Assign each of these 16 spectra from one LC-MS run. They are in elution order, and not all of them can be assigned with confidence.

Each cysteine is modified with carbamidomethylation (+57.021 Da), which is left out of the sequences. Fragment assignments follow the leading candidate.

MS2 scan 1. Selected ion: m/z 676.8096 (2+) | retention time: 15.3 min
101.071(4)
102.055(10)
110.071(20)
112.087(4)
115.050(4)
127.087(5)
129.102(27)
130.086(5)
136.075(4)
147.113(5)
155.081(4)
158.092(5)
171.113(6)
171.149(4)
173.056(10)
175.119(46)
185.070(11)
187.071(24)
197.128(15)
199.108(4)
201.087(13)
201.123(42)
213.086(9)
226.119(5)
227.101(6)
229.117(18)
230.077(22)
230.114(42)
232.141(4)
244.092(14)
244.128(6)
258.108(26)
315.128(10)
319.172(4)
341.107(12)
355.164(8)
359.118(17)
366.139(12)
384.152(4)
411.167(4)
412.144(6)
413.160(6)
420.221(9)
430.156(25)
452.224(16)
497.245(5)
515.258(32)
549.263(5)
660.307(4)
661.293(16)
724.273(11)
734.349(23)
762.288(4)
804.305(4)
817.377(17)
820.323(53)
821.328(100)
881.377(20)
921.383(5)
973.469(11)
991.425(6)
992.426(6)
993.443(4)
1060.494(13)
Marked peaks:
175.119 y1+
319.172 y3+
420.221 y4+
549.263 y5+
734.349 y7+
881.377 y8+
229.117 b2+
158.092 y1-NH3+
817.377 y8-CH4SO+
973.469 y10-CH4SO+
355.164 b4-H2O+
201.123 a2+
226.119 SGV-H2O internal
244.128 SGV internal
315.128 GQE internal
101.071 immonium Q
102.055 immonium E
112.087 immonium R-NH3
Rank 1: DISGVM(ox)GQETGSR
Confidence: fairly confident
Could also be: none

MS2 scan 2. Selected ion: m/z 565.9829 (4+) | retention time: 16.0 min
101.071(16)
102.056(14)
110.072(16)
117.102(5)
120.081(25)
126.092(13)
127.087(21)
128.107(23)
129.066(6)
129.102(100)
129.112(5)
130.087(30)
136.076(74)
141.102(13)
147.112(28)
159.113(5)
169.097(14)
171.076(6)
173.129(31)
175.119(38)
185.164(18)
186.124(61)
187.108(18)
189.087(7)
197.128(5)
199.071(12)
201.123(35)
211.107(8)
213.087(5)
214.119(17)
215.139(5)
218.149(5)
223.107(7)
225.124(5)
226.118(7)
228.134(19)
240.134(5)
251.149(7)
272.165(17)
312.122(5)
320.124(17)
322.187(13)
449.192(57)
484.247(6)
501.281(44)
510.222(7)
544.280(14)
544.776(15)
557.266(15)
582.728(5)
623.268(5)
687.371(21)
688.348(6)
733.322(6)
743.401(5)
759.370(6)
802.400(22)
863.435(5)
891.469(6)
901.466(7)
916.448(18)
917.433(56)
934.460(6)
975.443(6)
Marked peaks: no ion series assigned
Rank 1: not identified

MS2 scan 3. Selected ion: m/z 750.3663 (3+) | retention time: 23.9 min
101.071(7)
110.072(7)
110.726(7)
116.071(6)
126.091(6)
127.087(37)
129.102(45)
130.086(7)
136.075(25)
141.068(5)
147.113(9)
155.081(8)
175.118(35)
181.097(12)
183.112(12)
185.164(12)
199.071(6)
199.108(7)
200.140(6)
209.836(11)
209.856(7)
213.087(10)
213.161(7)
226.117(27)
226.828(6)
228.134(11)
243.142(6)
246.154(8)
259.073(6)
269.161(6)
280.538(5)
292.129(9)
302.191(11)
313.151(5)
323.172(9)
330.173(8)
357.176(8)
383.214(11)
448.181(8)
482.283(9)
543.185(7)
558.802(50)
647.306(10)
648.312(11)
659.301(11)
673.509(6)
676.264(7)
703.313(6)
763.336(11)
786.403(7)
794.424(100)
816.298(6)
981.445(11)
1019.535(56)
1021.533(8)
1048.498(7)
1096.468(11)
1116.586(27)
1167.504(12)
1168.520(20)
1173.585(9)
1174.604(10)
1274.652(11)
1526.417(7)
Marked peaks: no ion series assigned
Rank 1: unknown

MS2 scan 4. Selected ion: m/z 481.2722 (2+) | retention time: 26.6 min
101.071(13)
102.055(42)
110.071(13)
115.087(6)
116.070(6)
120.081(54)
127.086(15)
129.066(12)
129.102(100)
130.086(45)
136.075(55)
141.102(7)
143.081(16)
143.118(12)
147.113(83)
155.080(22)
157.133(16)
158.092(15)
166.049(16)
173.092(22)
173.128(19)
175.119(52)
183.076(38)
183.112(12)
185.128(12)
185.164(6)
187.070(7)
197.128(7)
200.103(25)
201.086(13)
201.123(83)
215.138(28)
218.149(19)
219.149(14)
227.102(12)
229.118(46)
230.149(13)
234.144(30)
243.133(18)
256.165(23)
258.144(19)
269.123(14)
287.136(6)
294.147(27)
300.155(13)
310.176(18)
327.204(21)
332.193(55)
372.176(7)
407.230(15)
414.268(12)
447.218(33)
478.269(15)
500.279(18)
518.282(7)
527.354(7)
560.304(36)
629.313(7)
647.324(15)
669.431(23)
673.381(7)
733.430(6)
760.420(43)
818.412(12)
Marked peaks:
147.113 y1+
294.147 y2+
407.230 y3+
478.269 y4+
733.430 y7+
229.118 b2+
300.155 b3+
129.102 y1-H2O+
130.086 y1-NH3+
230.149 y2-CH4SO+
414.268 y4-CH4SO+
527.354 y5-CH4SO+
669.431 y7-CH4SO+
201.123 a2+
256.165 AAL internal
327.204 AALA internal
102.055 immonium E
Rank 1: VEAALAIM(ox)K
Confidence: fairly confident
Could also be: none

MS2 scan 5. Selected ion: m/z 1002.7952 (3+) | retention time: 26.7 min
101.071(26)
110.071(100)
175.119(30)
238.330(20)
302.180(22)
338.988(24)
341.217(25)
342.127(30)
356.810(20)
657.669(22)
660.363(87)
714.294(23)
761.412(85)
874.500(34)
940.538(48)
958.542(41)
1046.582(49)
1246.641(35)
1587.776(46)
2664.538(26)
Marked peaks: no ion series assigned
Rank 1: unknown

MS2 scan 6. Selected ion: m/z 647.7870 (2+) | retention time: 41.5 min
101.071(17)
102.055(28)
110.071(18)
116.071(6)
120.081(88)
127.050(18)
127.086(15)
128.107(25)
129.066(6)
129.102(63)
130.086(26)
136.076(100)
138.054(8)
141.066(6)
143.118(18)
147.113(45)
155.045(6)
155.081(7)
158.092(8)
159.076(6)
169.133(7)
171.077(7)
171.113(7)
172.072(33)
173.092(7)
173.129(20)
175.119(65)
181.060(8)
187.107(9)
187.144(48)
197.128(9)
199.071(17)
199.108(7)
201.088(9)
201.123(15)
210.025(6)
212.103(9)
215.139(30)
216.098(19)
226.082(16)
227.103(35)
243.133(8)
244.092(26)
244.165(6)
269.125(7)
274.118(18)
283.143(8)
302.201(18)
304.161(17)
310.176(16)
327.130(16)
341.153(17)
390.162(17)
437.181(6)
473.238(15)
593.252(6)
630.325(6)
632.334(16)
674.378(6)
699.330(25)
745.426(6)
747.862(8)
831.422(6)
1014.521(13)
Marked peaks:
147.113 y1+
310.176 y2+
473.238 y3+
699.330 y5+
172.072 b2+
129.102 y1-H2O+
130.086 y1-NH3+
155.045 b2-NH3+
102.055 immonium E
120.081 immonium F
136.076 immonium Y
Rank 1: GNFYNPEYYK
Confidence: leaning
Could also be: none

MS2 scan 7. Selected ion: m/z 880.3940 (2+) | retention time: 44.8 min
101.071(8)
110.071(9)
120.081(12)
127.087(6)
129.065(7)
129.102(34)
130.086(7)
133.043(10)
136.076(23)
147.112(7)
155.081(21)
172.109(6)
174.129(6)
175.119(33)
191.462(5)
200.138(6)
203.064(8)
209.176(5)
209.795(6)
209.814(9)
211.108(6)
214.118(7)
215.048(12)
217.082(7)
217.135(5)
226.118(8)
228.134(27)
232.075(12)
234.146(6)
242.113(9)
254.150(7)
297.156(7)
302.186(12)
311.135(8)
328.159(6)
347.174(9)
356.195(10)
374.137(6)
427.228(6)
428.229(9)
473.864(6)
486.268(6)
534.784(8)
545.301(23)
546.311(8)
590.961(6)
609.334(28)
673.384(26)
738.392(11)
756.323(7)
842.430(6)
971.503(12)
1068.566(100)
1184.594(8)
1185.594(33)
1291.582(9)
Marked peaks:
175.119 y1+
545.301 y4+
971.503 y8+
486.268 y8++
1068.566 y9+
534.784 y9++
232.075 b2+
101.071 immonium Q
133.043 immonium C(cam)
Rank 1: ACTDEDPPTLDELQR
Confidence: fairly confident
Could also be: none

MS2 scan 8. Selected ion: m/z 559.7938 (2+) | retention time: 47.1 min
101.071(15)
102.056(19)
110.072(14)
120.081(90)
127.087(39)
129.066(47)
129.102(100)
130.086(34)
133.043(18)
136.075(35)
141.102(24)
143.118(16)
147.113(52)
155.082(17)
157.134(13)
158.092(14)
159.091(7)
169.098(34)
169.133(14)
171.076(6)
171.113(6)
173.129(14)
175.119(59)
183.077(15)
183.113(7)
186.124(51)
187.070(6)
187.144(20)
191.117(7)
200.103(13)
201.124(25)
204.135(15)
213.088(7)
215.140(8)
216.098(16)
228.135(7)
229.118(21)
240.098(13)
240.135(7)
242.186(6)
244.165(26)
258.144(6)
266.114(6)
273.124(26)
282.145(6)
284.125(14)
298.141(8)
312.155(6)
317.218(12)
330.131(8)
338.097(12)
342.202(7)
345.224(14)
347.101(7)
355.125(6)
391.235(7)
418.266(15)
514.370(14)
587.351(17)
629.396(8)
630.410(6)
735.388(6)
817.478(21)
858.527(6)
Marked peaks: no ion series assigned
Rank 1: no peptide assigned

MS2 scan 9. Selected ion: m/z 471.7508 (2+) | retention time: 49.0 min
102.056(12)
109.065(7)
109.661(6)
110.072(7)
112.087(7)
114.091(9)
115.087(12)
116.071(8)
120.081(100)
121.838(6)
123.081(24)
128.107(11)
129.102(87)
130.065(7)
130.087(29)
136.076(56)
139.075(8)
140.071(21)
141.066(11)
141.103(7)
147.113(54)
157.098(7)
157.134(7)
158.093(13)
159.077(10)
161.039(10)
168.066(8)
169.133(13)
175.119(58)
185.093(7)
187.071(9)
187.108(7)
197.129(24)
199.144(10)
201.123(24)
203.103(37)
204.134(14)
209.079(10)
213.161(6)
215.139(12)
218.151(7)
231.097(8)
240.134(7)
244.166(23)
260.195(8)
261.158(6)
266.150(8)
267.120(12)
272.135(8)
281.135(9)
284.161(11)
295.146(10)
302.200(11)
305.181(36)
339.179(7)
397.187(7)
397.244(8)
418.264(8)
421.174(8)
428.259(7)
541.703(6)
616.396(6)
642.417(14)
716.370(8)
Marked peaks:
147.113 y1+
204.134 y2+
305.181 y3+
418.264 y4+
231.097 b2+
129.102 y1-H2O+
130.087 y1-NH3+
187.108 y2-NH3+
201.123 y4-NH3++
203.103 a2+
102.056 immonium E
120.081 immonium F
Rank 1: TEFFITGK
Confidence: leaning
Could also be: none

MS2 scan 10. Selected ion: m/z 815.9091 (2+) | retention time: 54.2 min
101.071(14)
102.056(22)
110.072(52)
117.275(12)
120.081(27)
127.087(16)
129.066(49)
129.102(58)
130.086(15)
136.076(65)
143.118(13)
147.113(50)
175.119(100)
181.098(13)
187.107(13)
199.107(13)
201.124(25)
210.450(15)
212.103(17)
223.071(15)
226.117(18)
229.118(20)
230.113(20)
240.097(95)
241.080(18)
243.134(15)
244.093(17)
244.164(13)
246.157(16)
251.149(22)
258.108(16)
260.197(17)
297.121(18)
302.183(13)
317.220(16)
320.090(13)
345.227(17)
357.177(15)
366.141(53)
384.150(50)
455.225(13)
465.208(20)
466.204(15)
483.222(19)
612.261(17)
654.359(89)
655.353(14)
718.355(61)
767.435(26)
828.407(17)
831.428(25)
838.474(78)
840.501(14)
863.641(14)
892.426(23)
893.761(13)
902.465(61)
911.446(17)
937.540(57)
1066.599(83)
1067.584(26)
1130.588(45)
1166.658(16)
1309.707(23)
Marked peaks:
175.119 y1+
345.227 y3+
718.355 y6+
831.428 y7+
902.465 y8+
1130.588 y10+
258.108 b2+
654.359 y6-CH4SO+
767.435 y7-CH4SO+
838.474 y8-CH4SO+
937.540 y9-CH4SO+
1309.707 y13-CH4SO+
240.097 b2-H2O+
241.080 b2-NH3+
297.121 b3-H2O+
384.150 b4-H2O+
483.222 b5-H2O+
612.261 b6-H2O+
102.056 a1+
230.113 a2+
101.071 immonium Q
Rank 1: EQGSVEVALPM(ox)EGLR
Confidence: confident
Could also be: none

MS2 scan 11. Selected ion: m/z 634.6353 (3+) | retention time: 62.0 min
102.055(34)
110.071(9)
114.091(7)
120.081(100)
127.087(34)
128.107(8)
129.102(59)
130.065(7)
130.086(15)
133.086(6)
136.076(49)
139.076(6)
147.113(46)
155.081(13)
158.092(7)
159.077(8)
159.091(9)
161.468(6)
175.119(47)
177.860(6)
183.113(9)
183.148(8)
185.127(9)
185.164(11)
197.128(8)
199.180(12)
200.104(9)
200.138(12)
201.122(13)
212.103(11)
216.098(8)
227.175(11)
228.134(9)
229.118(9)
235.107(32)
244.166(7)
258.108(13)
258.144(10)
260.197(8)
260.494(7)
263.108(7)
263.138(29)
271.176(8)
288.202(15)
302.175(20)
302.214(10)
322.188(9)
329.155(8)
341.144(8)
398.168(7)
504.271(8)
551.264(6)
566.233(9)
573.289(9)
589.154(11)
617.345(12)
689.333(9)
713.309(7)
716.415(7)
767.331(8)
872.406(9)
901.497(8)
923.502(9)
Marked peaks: no ion series assigned
Rank 1: unassigned

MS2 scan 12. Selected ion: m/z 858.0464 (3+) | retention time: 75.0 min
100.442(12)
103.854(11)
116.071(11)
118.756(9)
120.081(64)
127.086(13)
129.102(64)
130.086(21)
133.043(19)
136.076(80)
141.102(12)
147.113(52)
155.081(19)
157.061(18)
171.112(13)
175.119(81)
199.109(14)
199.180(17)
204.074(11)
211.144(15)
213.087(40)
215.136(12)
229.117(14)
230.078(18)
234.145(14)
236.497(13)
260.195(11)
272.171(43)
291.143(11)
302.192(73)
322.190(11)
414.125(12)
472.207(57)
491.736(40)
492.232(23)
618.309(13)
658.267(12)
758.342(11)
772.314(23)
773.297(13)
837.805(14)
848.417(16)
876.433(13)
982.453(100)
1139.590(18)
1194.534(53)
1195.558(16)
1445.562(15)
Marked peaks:
175.119 y1+
472.207 y3+
658.267 y5+
772.314 y6+
982.453 y8+
491.736 y8++
1194.534 y10+
414.125 b5-H2O+
230.078 DGG internal
133.043 immonium C(cam)
136.076 immonium Y
Rank 1: SDGGDAPGAM(ox)GLYGLPDPLNADHCR
Confidence: fairly confident
Could also be: none

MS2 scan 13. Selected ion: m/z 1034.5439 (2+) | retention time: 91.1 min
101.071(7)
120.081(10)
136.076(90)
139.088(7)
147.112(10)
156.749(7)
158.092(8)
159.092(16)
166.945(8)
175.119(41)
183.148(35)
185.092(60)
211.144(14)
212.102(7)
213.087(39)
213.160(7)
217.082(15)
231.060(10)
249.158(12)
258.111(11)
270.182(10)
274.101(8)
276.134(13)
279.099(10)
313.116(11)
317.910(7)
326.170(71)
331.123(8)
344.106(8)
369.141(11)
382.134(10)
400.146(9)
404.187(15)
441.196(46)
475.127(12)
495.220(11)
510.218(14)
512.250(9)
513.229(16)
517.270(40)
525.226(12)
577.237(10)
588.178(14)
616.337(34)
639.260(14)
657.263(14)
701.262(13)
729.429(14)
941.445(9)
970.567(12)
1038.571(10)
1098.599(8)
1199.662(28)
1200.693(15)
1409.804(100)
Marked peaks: no ion series assigned
Rank 1: unknown
Part of the spectrum fits: DPLDSEPITQQLIVINDR [z=2] - y1+ 175.119, b2+ 213.087, b3+ 326.170, y3+ 404.187, b4+ 441.196, y4+ 517.270, y5+ 616.337, y6+ 729.429, y8+ 970.567, y12+ 1409.804

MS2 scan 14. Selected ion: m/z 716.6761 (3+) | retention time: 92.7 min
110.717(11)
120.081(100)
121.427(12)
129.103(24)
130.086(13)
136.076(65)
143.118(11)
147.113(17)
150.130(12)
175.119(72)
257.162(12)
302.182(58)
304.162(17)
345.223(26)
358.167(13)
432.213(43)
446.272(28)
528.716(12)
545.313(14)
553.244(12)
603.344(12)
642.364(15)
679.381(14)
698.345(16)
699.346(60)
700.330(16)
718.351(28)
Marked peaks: no ion series assigned
Rank 1: no peptide assigned

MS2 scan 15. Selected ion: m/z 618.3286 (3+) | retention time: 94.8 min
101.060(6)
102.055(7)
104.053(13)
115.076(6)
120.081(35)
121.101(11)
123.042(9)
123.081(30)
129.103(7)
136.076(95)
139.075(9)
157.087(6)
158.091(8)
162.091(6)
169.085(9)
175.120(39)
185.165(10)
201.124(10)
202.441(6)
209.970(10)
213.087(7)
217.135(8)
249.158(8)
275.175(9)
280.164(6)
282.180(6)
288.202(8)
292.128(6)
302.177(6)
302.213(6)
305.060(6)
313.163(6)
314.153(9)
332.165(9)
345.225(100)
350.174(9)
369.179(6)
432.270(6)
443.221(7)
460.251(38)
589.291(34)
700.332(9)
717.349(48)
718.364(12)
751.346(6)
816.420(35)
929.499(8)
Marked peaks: no ion series assigned
Rank 1: no confident match

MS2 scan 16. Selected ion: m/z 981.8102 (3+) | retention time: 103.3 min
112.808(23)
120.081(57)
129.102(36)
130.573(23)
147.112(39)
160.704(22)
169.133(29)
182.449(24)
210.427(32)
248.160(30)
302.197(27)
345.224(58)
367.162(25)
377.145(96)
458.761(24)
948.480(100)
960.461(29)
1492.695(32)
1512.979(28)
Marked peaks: no ion series assigned
Rank 1: no peptide assigned

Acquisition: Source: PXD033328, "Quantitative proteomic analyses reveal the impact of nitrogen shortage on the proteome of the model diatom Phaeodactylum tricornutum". Sampled organism(s): Phaeodactylum tricornutum. 20 µg protein stacked in NuPAGE gel, in-gel trypsin digestion, tip-based strong cation exchange into 4 fractions, C18 desalting; nanoLC (Reprosil C18, 140 min gradient) on Q Exactive HF, data-dependent MS/MS. Protein cleavage by trypsin. Peptides were fragmented with HCD and the spectra were recorded on Q Exactive HF.